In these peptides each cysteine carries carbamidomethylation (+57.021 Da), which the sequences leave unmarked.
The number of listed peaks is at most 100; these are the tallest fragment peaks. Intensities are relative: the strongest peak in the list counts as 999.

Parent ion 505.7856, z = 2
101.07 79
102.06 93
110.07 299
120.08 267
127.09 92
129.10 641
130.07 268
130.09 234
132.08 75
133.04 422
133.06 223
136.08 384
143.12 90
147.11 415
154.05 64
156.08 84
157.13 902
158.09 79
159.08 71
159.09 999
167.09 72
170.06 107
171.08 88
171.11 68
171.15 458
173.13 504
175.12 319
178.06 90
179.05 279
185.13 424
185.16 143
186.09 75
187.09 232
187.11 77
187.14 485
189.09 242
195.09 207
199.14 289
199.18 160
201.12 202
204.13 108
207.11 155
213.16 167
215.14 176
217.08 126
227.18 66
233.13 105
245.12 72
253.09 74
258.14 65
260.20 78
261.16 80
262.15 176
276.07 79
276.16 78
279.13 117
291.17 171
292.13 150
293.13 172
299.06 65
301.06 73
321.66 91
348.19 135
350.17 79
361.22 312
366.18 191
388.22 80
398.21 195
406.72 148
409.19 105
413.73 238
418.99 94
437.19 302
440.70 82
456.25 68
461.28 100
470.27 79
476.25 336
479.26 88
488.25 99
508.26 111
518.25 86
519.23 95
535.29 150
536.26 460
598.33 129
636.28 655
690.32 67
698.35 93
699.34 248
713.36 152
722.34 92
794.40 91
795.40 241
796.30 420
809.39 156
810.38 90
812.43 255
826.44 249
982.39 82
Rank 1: ALLDHISNK 99%
Modified residues: none
Theoretical neutral mass: 1009.5556 Da
Error: +1.0 ppm
Bond coverage: 8 of 8
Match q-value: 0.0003
Precursor neutral mass: 1009.557 Da
Stretches of unproven order: none
Explained peaks: 147.11 y1, 261.16 y2, 348.19 y3, 461.28 y4, 598.33 y5, 713.36 y6, 826.44 y7, 413.73 y7^2, 470.27 y8^2, 185.13 b2, 129.10 y1-H2O, 130.09 y1-NH3, 157.13 a2, 110.07 imm(H)
Further peaks fit a co-eluting peptide: GHNGAVWCCDVSR (3+), giving 175.12 y1, 195.09 b2, 262.15 y2, 361.22 y3, 437.19 b5, 476.25 y4, 536.26 b6, 636.28 y5, 722.34 b7, 982.39 y7

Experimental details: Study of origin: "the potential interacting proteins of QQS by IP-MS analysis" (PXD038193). The sample is from Arabidopsis thaliana. The sample: material: anthers; time: flower stage 12-15; genotype: QQS overexpression (35S:QQS-Flag); extract: anti-FLAG immunoprecipitation. The protease used was trypsin. Tandem mass spectra were obtained on LTQ by means of HCD fragmentation.